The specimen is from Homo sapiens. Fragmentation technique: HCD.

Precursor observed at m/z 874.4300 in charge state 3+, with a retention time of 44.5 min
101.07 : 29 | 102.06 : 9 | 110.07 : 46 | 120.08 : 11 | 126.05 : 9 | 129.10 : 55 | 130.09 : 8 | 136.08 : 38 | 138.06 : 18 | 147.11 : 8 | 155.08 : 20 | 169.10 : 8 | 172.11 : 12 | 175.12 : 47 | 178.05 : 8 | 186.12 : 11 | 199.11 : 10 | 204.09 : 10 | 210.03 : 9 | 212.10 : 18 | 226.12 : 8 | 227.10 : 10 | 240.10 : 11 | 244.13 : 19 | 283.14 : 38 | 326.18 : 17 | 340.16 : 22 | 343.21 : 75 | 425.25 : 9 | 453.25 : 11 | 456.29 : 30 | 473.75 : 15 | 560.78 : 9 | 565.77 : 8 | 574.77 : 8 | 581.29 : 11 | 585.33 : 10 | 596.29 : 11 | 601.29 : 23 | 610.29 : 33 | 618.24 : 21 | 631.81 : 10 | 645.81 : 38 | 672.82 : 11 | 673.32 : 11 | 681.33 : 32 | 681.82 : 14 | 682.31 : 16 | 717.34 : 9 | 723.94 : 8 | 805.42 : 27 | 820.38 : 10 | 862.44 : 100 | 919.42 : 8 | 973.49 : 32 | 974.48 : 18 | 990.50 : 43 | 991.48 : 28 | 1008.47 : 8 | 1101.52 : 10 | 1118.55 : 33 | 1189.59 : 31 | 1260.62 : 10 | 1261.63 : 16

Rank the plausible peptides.
* PGQGIQQQHSSAAAAAQQGGYEIPAR	secure

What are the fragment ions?
175.12 [y1+] | 343.21 [y3+] | 172.11 [y3++] | 456.29 [y4+] | 585.33 [y5+] | 805.42 [y7+] | 862.44 [y8+] | 990.50 [y9+] | 1118.55 [y10+] | 1189.59 [y11+] | 1260.62 [y12+] | 155.08 [b2+] | 283.14 [b3+] | 340.16 [b4+] | 453.25 [b5+] | 581.29 [b6+] | 974.48 [b9+] | 574.77 [b11++] | 610.29 [b12++] | 645.81 [b13++] | 681.33 [b14++] | 326.18 [y3-NH3+] | 973.49 [y9-NH3+] | 1101.52 [y10-NH3+] | 820.38 [b8-NH3+] | 565.77 [b11-H2O++] | 601.29 [b12-H2O++] | 672.82 [b14-NH3++] | 425.25 [a5+] | 169.10 [PA internal] | 101.07 [immonium Q] | 102.06 [immonium E] | 110.07 [immonium H] | 136.08 [immonium Y] | 673.32 [b14-NH3++ isotope]

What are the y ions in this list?
y1, y3, y4, y5, y7, y8, y9, y10, y11 and y12.

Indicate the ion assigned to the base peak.
The peak at m/z 862.44 comes from y8+, that is, the last 8 residues (GGYEIPAR), charge 1+.